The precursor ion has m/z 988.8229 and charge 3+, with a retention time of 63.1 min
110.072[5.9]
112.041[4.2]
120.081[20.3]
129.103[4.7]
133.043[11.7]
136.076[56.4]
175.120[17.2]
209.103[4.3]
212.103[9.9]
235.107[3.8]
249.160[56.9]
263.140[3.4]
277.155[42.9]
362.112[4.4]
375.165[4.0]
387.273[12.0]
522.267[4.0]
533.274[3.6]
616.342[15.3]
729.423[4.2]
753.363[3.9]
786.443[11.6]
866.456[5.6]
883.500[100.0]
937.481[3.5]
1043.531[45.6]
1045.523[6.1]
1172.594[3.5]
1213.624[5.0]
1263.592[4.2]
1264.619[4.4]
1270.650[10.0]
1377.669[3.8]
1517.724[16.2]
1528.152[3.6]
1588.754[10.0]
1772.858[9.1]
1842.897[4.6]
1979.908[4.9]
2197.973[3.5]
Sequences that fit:
  IYFSPNYVHAAIASC[Carbamidomethyl]GGIC[Carbamidomethyl]PGINDVIR (very high)
Chemical formula: C132H202N36O38S2 | Observed mass: 2963.447 Da | Order taken from the database: I1-Y2, F3-A10, S14-C15, G17-I18, N23-D24, V25-I26
Peaks accounted for: {"imm(H)": 110.072, "imm(F)": 120.081, "imm(C(cam))": 133.043, "imm(Y)": 136.076, "y1": 175.120, "int HA": 209.103, "int PN": 212.103, "int FS": 235.107, "a2": 249.160, "int YV": 263.140, "b2": 277.155, "int SC[Carbamidomethyl]GG": 362.112, "int PNY": 375.165, "y3": 387.273, "y9 2+": 522.267, "y5": 616.342, "y6": 729.423, "y7": 786.443, "y8-NH3": 866.456, "y8": 883.500, "y9": 1043.531, "y11": 1213.624, "b11": 1263.592, "y12": 1270.650, "y14": 1517.724, "y15": 1588.754, "y17": 1772.858}

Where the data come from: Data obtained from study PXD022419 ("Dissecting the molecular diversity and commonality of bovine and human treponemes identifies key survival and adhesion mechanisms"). Experimental condition: organism: Treponema pedis; material: cell pellet. Proteins were proteolysed with trypsin. Instrument: Q Exactive.